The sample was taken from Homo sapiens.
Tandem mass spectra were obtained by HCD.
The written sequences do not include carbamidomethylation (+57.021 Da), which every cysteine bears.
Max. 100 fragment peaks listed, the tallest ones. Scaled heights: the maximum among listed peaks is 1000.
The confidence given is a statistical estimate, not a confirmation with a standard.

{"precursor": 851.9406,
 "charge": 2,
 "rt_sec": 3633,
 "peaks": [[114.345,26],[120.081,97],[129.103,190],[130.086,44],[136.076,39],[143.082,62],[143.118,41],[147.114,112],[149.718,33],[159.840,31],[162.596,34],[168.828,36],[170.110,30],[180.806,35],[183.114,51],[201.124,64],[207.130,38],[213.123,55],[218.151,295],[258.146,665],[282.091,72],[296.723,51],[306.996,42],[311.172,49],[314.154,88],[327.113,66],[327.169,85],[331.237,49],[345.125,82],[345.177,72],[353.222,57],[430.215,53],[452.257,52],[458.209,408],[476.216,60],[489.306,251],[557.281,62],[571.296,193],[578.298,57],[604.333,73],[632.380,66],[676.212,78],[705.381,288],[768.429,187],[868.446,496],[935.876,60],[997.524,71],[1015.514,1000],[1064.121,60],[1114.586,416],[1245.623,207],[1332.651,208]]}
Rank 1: SGILSMVFYTDSAIAK
Assignment confidence: 99%
Mods: none
Chemical formula: C77H123N17O24S
Theoretical neutral mass: 1701.8648 Da
Matched intensity: 67%
Bonds covered: 12 of 15
From protein: Neuropilin-1 (NRP1, O14786)
Order not shown by the fragments: S1-I3, S12-A13
Fragment annotation: 120.081 (F immonium), 129.103 (y1-H2O), 130.086 (y1-NH3), 136.076 (Y immonium), 147.114 (y1), 201.124 (y2-NH3), 218.151 (y2), 258.146 (b3), 331.237 (y3), 353.222 (b4-H2O), 489.306 (y5), 571.296 (b6-H2O), 604.333 (y6), 705.381 (y7), 868.446 (y8), 1015.514 (y9), 1114.586 (y10), 1245.623 (y11), 1332.651 (y12)